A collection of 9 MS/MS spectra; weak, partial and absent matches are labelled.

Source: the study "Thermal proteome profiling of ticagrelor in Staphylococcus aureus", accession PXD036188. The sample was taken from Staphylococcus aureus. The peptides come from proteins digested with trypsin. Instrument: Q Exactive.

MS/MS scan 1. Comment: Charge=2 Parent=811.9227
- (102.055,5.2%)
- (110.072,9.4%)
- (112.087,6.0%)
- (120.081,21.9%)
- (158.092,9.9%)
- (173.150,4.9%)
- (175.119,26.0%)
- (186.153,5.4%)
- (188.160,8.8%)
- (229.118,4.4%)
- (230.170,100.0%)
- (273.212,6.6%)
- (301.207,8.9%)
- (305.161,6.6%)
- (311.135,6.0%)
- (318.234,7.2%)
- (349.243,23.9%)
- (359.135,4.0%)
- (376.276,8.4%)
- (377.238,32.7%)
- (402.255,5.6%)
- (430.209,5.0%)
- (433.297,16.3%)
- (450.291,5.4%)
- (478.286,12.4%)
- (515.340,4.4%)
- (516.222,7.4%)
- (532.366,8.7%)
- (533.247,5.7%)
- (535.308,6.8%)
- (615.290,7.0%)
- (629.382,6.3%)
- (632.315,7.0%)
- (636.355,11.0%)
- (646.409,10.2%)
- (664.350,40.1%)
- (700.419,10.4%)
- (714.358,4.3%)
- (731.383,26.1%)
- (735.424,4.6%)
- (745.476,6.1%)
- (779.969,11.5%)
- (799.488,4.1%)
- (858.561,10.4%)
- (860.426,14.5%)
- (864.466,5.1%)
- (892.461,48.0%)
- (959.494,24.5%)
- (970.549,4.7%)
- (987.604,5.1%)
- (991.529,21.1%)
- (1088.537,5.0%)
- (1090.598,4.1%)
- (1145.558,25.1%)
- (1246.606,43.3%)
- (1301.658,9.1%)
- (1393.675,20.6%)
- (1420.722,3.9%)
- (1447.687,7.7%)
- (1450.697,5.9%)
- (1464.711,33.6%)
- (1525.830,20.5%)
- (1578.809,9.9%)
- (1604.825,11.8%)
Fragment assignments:
| m/z | ion |
|---|---|
| 102.06 | E immonium |
| 112.09 | R-NH3 immonium |
| 120.08 | F immonium |
| 158.09 | y1-NH3 |
| 175.12 | y1 |
| 229.12 | internal EV |
| 230.17 | intact tag |
| 305.16 | y2-NH3 |
| 311.14 | internal VD[Dehydrated]GG |
| 349.24 | a1 |
| 359.14 | internal D[Dehydrated]GGF |
| 377.24 | b1 |
| 450.29 | a2 |
| 478.29 | b2 |
| 516.22 | y5-NH3 |
| 533.25 | y5 |
| 535.31 | b3 |
| 615.29 | y6-NH3 |
| 632.32 | y6 |
| 636.36 | a4 |
| 664.35 | b4 |
| 714.36 | y7-NH3 |
| 731.38 | y7 |
| 860.43 | y8 |
| 864.47 | a6 |
| 892.46 | b6 |
| 959.49 | y9 |
| 991.53 | b7 |
| 1088.54 | y10 |
| 1090.60 | b8 |
| 1145.56 | y11 |
| 1246.61 | y12 |
| 1301.66 | b11 |
Proposed sequence: [TMT6plex]-FTGEVEVVD[Dehydrated]GGFR
Confidence: strong, 85%
Mods: a TMT 6/10/11-plex tag on the N-terminus and dehydration on D9
Elemental formula: C71[13C]4H112N17[15N]O22
Cleavages seen: 10 of 12
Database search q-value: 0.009
Neutral mass: 1621.831 Da

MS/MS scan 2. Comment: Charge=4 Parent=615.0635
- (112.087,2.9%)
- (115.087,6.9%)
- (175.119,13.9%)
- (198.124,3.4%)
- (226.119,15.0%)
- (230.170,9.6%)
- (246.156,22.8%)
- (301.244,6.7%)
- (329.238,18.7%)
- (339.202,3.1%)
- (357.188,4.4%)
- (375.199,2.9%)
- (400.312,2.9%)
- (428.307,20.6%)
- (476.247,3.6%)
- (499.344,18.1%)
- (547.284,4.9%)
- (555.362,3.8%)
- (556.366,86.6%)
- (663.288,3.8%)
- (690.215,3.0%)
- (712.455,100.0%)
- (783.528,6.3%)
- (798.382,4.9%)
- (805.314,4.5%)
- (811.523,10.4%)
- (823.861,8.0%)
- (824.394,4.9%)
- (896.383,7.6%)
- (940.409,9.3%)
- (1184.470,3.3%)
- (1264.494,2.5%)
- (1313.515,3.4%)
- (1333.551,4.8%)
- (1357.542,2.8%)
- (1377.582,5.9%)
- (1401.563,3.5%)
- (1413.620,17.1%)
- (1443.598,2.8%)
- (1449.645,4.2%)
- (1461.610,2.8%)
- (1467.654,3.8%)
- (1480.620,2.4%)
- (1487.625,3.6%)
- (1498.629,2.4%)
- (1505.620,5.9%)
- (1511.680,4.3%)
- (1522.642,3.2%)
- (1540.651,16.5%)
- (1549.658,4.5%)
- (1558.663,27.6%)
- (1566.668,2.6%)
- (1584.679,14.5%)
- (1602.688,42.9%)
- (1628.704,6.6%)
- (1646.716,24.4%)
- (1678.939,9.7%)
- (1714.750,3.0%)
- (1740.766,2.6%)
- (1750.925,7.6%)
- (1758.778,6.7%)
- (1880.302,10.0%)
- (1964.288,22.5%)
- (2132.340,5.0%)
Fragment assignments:
| m/z | ion |
|---|---|
| 112.09 | R-NH3 immonium |
| 175.12 | y1 |
| 198.12 | internal PQ-CO |
| 226.12 | internal PQ |
| 230.17 | intact tag |
| 246.16 | y2 |
| 301.24 | a1 |
| 329.24 | b1 |
| 339.20 | internal PQI |
| 357.19 | y3-H2O |
| 375.20 | y3 |
| 400.31 | a2 |
| 428.31 | b2 |
| 476.25 | y4 |
| 499.34 | b3 |
| 547.28 | y5 |
| 556.37 | b4 |
| 712.46 | b6 |
| 783.53 | a7 |
| 811.52 | b7 |
| 823.86 | y14++ |
| 1549.66 | y13 |
| 1628.70 | y14-H2O |
| 1646.72 | y14 |
| 1750.93 | b15 |
Proposed sequence: [TMT6plex]-VVAGVGVPQITAIYDC[Carbamidomethyl]ATEAR with a calcium ion in place of two protons (+37.947 Da); the site is not settled
Confidence: strong, 90%
Neutral mass: 2456.225 Da

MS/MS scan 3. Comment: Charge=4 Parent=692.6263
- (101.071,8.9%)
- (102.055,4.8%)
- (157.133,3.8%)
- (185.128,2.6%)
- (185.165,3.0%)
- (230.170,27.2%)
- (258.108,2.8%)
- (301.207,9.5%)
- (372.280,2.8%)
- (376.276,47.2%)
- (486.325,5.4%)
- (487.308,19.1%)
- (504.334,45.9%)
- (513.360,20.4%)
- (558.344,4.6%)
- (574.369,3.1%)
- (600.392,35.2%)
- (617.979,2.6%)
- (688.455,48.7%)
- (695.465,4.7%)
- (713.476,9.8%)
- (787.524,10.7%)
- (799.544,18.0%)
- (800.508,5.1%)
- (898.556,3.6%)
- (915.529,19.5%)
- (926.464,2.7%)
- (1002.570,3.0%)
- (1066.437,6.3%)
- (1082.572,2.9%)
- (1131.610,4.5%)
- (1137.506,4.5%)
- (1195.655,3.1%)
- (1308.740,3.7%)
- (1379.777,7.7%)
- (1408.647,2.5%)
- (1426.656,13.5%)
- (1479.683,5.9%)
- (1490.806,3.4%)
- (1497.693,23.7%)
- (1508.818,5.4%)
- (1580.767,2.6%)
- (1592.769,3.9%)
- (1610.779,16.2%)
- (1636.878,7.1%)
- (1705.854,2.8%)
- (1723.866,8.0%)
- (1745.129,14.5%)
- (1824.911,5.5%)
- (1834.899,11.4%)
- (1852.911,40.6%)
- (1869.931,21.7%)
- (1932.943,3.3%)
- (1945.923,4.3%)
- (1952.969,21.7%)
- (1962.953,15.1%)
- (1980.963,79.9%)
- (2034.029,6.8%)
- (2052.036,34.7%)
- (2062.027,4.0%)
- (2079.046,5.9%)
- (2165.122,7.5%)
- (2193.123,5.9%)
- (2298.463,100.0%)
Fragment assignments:
| m/z | ion |
|---|---|
| 101.07 | Q immonium |
| 102.06 | E immonium |
| 157.13 | internal AL-CO |
| 185.13 | internal AL |
| 230.17 | intact tag |
| 258.11 | internal EQ |
| 301.21 | b1 |
| 372.28 | a2 |
| 376.28 | y1 |
| 486.33 | y2-H2O |
| 487.31 | y2-NH3 |
| 504.33 | y2 |
| 513.36 | b3 |
| 558.34 | y3-NH3 |
| 600.39 | b4 |
| 688.46 | y4 |
| 695.47 | b5-H2O |
| 713.48 | b5 |
| 787.52 | y5 |
| 800.51 | b6 |
| 898.56 | y6-NH3 |
| 915.53 | b7 |
| 1002.57 | b8 |
| 1131.61 | b9 |
| 1408.65 | b11-H2O |
| 1426.66 | b11 |
| 1479.68 | b12-H2O |
| 1490.81 | y11-H2O |
| 1497.69 | b12 |
| 1508.82 | y11 |
| 1592.77 | b13-H2O |
| 1610.78 | b13 |
| 1636.88 | y12 |
| 1705.85 | b14-H2O |
| 1723.87 | b14 |
| 1824.91 | a15 |
| 1834.90 | b15-H2O |
| 1852.91 | b15 |
| 1952.97 | a16 |
| 1962.95 | b16-H2O |
| 1980.96 | b16 |
| 2062.03 | b17-H2O |
| 2165.12 | a18 |
| 2193.12 | b18 |
Proposed sequence: [TMT6plex]-AVLSLSDSEQEALIEQVIAQK[TMT6plex], carrying a calcium ion in place of two protons (+37.947 Da) at an undetermined site
Confidence: strong, 90%
Neutral mass: 2766.476 Da

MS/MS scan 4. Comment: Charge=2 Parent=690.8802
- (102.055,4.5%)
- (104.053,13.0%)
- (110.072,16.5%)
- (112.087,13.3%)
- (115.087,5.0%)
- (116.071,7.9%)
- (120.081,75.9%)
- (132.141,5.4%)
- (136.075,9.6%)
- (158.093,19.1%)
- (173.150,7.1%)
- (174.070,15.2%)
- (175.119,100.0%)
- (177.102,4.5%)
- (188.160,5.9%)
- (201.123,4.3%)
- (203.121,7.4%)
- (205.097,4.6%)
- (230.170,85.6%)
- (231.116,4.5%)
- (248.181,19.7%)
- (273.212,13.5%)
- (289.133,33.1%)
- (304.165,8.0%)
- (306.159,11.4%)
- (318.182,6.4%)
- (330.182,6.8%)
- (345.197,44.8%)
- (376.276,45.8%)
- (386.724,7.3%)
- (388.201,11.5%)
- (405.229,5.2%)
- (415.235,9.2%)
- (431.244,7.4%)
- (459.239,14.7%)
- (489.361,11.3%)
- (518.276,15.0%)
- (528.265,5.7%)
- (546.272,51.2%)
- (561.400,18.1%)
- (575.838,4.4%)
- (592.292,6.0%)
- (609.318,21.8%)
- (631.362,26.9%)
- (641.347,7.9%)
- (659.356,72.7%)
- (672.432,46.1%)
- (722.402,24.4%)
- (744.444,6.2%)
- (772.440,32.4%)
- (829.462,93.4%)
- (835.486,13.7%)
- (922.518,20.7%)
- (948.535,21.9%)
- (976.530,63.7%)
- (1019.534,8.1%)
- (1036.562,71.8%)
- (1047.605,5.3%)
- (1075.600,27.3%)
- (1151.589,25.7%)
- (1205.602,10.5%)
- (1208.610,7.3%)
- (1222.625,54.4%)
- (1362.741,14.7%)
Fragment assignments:
| m/z | ion |
|---|---|
| 104.05 | M immonium |
| 112.09 | R-NH3 immonium |
| 120.08 | F immonium |
| 158.09 | y1-NH3 |
| 175.12 | y1 |
| 177.10 | internal GF-CO |
| 201.12 | internal SI |
| 203.12 | internal VM-CO |
| 205.10 | internal GF |
| 230.17 | intact tag |
| 231.12 | internal VM |
| 289.13 | y2-NH3 |
| 304.17 | internal GFV |
| 306.16 | y2 |
| 318.18 | internal IGF |
| 345.20 | b1 |
| 388.20 | y3-NH3 |
| 405.23 | y3 |
| 431.24 | a2 |
| 459.24 | b2 |
| 518.28 | a3 |
| 528.27 | b3-H2O |
| 546.27 | b3 |
| 592.29 | y5-NH3 |
| 609.32 | y5 |
| 631.36 | a4 |
| 641.35 | b4-H2O |
| 659.36 | b4 |
| 722.40 | y6 |
| 744.44 | a5 |
| 772.44 | b5 |
| 829.46 | b6 |
| 835.49 | y7 |
| 922.52 | y8 |
| 948.54 | a7 |
| 976.53 | b7 |
| 1019.53 | y9-NH3 |
| 1036.56 | y9 |
| 1047.61 | a8 |
| 1075.60 | b8 |
Proposed sequence: [TMT6plex]-DNSIIGFVMR
Confidence: very strong, 99%
Mods: a TMT 6/10/11-plex tag on the N-terminus
Elemental formula: C58[13C]4H102N15[15N]O17S
Cleavages seen: 9 of 9
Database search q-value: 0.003
Neutral mass: 1379.746 Da

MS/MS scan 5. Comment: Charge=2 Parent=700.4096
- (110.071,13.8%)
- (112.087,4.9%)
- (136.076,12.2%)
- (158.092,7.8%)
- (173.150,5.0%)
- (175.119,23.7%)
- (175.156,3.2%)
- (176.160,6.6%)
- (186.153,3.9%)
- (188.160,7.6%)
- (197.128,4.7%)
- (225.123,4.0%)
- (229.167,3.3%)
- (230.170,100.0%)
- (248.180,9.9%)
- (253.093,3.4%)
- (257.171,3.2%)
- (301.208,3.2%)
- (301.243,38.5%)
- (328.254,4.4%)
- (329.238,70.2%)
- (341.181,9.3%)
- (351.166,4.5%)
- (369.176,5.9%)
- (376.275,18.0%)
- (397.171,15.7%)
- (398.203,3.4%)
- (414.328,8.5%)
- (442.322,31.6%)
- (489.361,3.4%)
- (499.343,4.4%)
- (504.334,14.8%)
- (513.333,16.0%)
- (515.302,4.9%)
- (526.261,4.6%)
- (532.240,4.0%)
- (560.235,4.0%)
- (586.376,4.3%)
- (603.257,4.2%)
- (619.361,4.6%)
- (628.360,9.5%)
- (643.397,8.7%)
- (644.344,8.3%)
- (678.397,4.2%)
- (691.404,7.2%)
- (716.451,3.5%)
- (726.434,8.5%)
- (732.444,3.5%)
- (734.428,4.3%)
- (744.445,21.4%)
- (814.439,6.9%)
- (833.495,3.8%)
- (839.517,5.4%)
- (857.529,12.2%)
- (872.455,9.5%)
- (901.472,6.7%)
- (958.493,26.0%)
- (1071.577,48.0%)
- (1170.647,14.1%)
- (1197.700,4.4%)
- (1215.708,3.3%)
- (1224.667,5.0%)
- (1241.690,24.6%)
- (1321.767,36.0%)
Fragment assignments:
| m/z | ion |
|---|---|
| 112.09 | R-NH3 immonium |
| 158.09 | y1-NH3 |
| 175.12 | y1 |
| 230.17 | intact tag |
| 301.24 | a1 |
| 329.24 | b1 |
| 369.18 | internal LD[Dehydrated]SA |
| 414.33 | a2 |
| 442.32 | b2 |
| 499.34 | b3 |
| 526.26 | y5-NH3 |
| 586.38 | b4 |
| 643.40 | b5 |
| 691.40 | precursor-H2O++ |
| 716.45 | a6 |
| 726.43 | b6-H2O |
| 744.45 | b6 |
| 814.44 | y8 |
| 839.52 | b7-H2O |
| 857.53 | b7 |
| 901.47 | y9 |
| 958.49 | y10 |
| 1071.58 | y11 |
Proposed sequence: [TMT6plex]-VIGSGTILD[Dehydrated]SAR
Confidence: strong, 85%
Mods: a TMT 6/10/11-plex tag on the N-terminus and dehydration on D9
Elemental formula: C58[13C]4H107N16[15N]O19
Cleavages seen: 8 of 11
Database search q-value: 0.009
Neutral mass: 1398.805 Da

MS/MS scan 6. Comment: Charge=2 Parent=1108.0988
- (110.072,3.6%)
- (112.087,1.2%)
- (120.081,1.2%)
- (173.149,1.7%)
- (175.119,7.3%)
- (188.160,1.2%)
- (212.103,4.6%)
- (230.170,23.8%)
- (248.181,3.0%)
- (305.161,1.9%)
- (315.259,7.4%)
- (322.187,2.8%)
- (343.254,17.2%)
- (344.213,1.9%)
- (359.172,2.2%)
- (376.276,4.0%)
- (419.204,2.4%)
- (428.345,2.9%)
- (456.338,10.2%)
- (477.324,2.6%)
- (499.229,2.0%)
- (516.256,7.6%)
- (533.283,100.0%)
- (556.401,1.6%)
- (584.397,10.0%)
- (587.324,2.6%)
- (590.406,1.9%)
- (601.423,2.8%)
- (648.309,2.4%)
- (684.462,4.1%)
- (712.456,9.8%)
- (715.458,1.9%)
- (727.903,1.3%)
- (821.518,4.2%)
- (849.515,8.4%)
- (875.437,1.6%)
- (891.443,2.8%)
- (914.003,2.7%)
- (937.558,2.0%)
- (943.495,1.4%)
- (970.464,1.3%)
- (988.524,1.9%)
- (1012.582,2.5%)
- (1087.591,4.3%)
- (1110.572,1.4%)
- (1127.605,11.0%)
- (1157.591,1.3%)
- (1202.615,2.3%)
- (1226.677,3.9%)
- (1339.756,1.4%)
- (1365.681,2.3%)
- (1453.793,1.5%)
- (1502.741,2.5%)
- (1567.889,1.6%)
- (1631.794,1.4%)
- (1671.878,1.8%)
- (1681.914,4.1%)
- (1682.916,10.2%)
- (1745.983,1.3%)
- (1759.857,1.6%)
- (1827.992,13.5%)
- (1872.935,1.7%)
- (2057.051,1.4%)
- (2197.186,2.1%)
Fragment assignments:
| m/z | ion |
|---|---|
| 110.07 | H immonium |
| 112.09 | R-NH3 immonium |
| 120.08 | F immonium |
| 175.12 | y1 |
| 212.10 | internal PN |
| 230.17 | intact tag |
| 305.16 | y2-NH3 |
| 315.26 | a1 |
| 322.19 | y2 |
| 343.25 | b1 |
| 359.17 | internal PNF |
| 419.20 | y3-NH3 |
| 428.35 | a2 |
| 456.34 | b2 |
| 516.26 | y4-NH3 |
| 533.28 | y4 |
| 556.40 | a3 |
| 584.40 | b3 |
| 648.31 | y5 |
| 684.46 | a4 |
| 712.46 | b4 |
| 821.52 | a5 |
| 849.52 | b5 |
| 875.44 | y7 |
| 988.52 | y8 |
| 1012.58 | b6 |
| 1087.59 | y9 |
| 1110.57 | b7-NH3 |
| 1127.61 | b7 |
| 1202.62 | y10 |
| 1226.68 | b8 |
| 1339.76 | b9 |
| 1365.68 | y11 |
| 1453.79 | b10 |
| 1502.74 | y12 |
| 1681.91 | b12 |
| 1682.92 | b12 isotope |
Proposed sequence: [TMT6plex]-LIQQHYDVLNIDPNFR with an M+1 precursor
Confidence: very strong, 99%
Mods: a TMT 6/10/11-plex tag on the N-terminus
Elemental formula: C98[13C]4H157N26[15N]O28
Cleavages seen: 14 of 15
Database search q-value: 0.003
Neutral mass: 2214.183 Da (M+1 peak)

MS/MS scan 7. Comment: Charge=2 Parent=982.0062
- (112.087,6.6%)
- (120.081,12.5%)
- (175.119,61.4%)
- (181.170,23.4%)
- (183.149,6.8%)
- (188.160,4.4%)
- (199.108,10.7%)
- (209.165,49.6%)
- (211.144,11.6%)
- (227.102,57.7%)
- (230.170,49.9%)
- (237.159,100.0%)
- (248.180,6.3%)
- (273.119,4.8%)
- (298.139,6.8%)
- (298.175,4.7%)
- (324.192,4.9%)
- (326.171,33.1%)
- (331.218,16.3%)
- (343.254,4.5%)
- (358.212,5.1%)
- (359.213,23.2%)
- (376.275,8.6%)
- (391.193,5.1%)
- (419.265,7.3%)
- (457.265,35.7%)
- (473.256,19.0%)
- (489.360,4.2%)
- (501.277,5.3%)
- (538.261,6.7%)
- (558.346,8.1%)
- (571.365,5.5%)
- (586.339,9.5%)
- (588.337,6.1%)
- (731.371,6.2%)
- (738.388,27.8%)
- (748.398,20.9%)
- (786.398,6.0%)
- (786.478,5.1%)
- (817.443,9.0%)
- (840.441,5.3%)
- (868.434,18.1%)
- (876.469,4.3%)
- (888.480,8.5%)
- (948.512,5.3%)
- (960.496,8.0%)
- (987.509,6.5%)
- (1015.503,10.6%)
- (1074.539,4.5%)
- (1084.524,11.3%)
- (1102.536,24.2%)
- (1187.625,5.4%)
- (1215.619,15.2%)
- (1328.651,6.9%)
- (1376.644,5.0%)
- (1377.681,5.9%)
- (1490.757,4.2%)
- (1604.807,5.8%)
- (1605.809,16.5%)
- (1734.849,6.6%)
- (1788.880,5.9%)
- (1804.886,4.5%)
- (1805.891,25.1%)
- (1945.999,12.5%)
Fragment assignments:
| m/z | ion |
|---|---|
| 112.09 | R-NH3 immonium |
| 120.08 | F immonium |
| 175.12 | y1 |
| 230.17 | intact tag |
| 273.12 | y2-NH3 |
| 298.18 | internal SLP |
| 331.22 | a1 |
| 358.21 | internal PLF |
| 359.21 | b1 |
| 391.19 | y3 |
| 473.26 | b2 |
| 538.26 | y4 |
| 558.35 | a3 |
| 586.34 | b3 |
| 731.37 | y6-NH3 |
| 748.40 | y6 |
| 840.44 | a6 |
| 868.43 | b6 |
| 948.51 | y8 |
| 987.51 | a7 |
| 1015.50 | b7 |
| 1074.54 | a8 |
| 1084.52 | b8-H2O |
| 1102.54 | b8 |
| 1187.63 | a9 |
| 1215.62 | b9 |
| 1377.68 | y12 |
| 1490.76 | y13 |
| 1604.81 | y14 |
Proposed sequence: [TMT6plex]-ENIN[Ammonia-loss]GQFSLPLFTDR
Confidence: moderate, 70%
Neutral mass: 1961.998 Da

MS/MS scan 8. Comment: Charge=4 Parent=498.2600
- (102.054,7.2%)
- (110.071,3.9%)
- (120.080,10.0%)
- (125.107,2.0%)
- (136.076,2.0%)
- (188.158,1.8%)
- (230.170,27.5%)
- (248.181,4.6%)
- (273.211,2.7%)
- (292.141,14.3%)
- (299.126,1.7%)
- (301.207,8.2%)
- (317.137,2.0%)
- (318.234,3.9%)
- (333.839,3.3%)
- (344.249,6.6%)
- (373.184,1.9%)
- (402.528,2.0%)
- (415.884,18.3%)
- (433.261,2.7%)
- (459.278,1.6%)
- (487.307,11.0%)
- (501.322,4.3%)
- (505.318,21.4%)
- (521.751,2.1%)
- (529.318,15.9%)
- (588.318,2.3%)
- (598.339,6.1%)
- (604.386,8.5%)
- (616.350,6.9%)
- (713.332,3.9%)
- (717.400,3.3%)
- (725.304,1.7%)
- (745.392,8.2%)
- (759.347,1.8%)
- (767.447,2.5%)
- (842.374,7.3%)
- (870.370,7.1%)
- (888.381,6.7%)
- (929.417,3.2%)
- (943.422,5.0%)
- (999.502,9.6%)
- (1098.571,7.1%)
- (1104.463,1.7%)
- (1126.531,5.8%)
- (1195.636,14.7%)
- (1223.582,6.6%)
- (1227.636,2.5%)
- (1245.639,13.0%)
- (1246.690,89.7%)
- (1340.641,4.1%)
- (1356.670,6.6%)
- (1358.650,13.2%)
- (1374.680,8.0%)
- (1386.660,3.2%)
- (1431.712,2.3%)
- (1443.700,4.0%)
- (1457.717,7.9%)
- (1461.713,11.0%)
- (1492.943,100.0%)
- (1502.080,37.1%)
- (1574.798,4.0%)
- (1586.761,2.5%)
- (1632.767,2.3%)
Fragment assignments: nothing assigned
Proposed sequence: not identified
Neutral mass: 1989.011 Da

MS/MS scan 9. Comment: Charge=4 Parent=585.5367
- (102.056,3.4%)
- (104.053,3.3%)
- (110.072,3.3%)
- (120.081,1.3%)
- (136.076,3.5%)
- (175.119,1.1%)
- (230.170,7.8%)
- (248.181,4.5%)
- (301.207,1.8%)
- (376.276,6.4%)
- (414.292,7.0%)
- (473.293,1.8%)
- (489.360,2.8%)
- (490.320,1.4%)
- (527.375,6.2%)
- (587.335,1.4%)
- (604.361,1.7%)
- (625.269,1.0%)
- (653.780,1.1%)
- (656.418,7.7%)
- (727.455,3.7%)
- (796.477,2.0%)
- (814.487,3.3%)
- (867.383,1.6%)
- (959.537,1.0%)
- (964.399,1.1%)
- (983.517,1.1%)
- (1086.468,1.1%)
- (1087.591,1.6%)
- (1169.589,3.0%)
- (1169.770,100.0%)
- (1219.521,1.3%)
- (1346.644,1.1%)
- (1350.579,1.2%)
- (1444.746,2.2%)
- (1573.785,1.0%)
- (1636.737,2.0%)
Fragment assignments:
| m/z | ion |
|---|---|
| 102.06 | E immonium |
| 104.05 | M immonium |
| 136.08 | Y immonium |
| 230.17 | intact tag |
| 301.21 | b1 |
| 376.28 | y1 |
| 414.29 | b2 |
| 473.29 | y2-NH3 |
| 490.32 | y2 |
| 527.38 | b3 |
| 587.34 | y3-NH3 |
| 604.36 | y3 |
| 656.42 | b4 |
| 727.46 | b5 |
| 796.48 | b6-H2O |
| 814.49 | b6 |
Proposed sequence: [TMT6plex]-ALIEASMTYSDNTANNK[TMT6plex] with a calcium ion in place of two protons (+37.947 Da) (unlocalised)
Confidence: strong, 90%
Neutral mass: 2338.118 Da